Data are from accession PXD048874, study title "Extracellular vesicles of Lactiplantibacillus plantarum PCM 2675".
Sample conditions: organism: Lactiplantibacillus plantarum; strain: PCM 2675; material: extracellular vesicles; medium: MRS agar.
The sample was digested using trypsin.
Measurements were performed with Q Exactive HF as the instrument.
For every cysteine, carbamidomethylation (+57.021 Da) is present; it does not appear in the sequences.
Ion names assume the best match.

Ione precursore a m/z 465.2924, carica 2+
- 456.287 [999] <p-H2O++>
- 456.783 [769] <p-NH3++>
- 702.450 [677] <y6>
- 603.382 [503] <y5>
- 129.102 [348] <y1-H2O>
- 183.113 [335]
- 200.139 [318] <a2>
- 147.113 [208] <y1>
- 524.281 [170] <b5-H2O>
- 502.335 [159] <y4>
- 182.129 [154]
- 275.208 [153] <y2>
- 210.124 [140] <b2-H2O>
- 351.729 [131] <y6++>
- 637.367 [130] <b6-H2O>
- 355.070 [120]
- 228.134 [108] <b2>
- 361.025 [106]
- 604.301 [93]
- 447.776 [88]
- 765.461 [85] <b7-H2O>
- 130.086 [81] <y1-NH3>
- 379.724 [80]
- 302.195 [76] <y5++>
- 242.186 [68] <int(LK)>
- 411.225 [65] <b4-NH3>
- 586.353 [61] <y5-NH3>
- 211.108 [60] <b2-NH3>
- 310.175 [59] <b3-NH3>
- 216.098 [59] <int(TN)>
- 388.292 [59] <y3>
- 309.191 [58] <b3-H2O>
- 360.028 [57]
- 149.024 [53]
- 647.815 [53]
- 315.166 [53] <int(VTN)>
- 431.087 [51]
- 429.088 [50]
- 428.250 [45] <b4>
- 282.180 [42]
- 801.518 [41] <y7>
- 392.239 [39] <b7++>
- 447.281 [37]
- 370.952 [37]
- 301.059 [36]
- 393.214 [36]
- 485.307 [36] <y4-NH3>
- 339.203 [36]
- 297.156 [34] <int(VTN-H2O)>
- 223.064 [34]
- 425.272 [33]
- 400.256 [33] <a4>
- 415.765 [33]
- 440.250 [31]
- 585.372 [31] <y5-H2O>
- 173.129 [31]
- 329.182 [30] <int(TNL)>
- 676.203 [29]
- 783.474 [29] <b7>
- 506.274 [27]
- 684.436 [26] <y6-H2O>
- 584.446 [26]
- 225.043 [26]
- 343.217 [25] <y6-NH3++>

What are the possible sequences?
QVVTNLKK, 0.99